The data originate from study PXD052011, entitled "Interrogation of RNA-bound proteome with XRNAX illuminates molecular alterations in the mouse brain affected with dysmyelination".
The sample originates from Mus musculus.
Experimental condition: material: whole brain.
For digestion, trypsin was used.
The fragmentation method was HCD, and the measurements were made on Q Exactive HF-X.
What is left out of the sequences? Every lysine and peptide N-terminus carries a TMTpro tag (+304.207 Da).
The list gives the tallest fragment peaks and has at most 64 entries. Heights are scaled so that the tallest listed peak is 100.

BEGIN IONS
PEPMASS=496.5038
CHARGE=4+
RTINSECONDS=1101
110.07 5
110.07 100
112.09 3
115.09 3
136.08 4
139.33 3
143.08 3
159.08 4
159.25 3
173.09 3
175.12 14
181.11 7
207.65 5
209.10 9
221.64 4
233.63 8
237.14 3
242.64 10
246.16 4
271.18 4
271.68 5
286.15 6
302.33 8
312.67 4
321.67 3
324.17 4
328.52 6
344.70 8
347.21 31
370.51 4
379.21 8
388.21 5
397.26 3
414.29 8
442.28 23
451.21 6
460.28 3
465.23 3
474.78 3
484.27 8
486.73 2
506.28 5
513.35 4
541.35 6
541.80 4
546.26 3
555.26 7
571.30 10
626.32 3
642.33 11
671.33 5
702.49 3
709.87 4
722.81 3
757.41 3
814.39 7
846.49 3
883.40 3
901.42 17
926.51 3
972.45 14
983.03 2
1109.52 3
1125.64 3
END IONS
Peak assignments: 175.12 = y1, 246.16 = y2, 347.21 = y3, 484.27 = y4, 242.64 = y4²⁺, 571.30 = y5, 286.15 = y5²⁺, 642.33 = y6, 321.67 = y6²⁺, 814.39 = y8, 901.42 = y9, 451.21 = y9²⁺, 972.45 = y10, 486.73 = y10²⁺, 1109.52 = y11, 555.26 = y11²⁺, 370.51 = y11³⁺, 442.28 = b1, 221.64 = b1²⁺, 541.35 = b2, 271.18 = b2²⁺, 344.70 = b3²⁺, 388.21 = b4²⁺, 506.28 = b6²⁺, 541.80 = b7²⁺, 671.33 = b10²⁺, 233.63 = y4-H2O²⁺, 312.67 = y6-H2O²⁺, 883.40 = y9-H2O, 546.26 = y11-H2O²⁺, 757.41 = b4-H2O, 379.21 = b4-H2O²⁺, 414.29 = a1, 513.35 = a2, 159.08 = int. AS, 173.09 = int. TA, 181.11 = int. HA-CO, 209.10 = int. HA, 237.14 = int. VH, 324.17 = int. SVH, 110.07 = imm. H, 112.09 = imm. R-NH3
Top hit: HVM[Oxidation]SVHASGDASHTAR
Confidence: confident
Also possible: nothing close
Elemental formula: C75[13C]7H132N26[15N]2O27S | Calculated monoisotopic mass: 1981.9713 Da | Explained intensity: 83% | Cleavages seen: 14 of 15 | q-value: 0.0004 | From protein: Band 4.1-like protein 3 (Epb41l3, Q9WV92) | Location: 701-716 | Neutral mass: 1981.986 Da